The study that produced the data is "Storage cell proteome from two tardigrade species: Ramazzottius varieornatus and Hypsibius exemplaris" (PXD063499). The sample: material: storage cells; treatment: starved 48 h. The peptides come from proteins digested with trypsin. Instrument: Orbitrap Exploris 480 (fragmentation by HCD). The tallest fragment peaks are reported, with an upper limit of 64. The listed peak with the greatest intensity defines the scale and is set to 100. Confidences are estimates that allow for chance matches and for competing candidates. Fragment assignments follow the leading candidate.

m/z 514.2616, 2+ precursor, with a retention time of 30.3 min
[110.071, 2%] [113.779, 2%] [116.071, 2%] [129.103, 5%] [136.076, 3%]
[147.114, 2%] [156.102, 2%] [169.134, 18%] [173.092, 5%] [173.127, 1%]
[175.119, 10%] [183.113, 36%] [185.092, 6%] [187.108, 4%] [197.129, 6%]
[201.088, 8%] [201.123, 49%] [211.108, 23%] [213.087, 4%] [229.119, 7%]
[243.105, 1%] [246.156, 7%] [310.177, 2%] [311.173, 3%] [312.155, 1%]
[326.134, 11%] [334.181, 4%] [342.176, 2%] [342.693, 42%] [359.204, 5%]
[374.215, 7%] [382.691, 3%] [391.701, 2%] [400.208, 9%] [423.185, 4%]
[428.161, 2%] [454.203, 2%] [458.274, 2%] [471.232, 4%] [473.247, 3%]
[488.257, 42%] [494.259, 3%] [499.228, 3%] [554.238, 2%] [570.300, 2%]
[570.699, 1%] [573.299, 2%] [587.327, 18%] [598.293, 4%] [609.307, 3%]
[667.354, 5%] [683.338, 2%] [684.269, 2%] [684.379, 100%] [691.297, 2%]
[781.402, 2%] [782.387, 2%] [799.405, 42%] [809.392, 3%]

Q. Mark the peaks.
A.
* 175.12 = y(1)
* 246.16 = y(2)
* 374.22 = y(3)
* 488.26 = y(4)
* 587.33 = y(5)
* 684.38 = y(6)
* 342.69 = y(6)^2
* 799.41 = y(7)
* 400.21 = y(7)^2
* 229.12 = b(2)
* 471.23 = y(4)-NH3
* 570.30 = y(5)-NH3
* 667.35 = y(6)-NH3
* 334.18 = y(6)-NH3^2
* 781.40 = y(7)-H2O
* 782.39 = y(7)-NH3
* 211.11 = b(2)-H2O
* 326.13 = b(3)-H2O
* 423.19 = b(4)-H2O
* 201.12 = a(2)
* 169.13 = internal-PV-CO
* 185.09 = internal-DP-CO
* 197.13 = internal-PV
* 213.09 = internal-DP
* 311.17 = internal-PVN
* 312.16 = internal-VDP
* 342.18 = internal-VNQ

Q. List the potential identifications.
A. EVDPVNQAR 0.99

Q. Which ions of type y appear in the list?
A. y1, y2, y3, y4, y5, y6 and y7.

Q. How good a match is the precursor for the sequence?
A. The computed m/z is 514.2620; the error is therefore -0.8 ppm.

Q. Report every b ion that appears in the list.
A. b2.